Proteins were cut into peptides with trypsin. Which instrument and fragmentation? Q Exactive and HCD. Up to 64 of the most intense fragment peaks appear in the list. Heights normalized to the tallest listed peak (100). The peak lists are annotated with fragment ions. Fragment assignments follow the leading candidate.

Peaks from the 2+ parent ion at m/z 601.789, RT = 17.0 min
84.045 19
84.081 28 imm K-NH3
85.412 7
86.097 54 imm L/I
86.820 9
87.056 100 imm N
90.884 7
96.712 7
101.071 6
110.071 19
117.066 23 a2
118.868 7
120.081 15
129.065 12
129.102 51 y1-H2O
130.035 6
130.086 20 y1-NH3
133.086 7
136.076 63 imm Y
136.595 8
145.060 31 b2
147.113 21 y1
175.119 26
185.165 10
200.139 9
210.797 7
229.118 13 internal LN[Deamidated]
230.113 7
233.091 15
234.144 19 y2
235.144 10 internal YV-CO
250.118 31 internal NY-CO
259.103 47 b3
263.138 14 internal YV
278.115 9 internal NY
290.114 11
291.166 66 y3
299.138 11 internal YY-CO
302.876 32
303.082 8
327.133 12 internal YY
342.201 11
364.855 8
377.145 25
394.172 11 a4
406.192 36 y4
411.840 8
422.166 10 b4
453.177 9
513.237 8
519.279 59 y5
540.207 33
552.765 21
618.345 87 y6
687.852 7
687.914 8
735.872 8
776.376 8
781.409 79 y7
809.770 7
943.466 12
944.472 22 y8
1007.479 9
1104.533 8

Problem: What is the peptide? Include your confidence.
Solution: SGNYYVLN[Deamidated]GSK, 0.99

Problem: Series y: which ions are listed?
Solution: y1, y2, y3, y4, y5, y6, y7 and y8.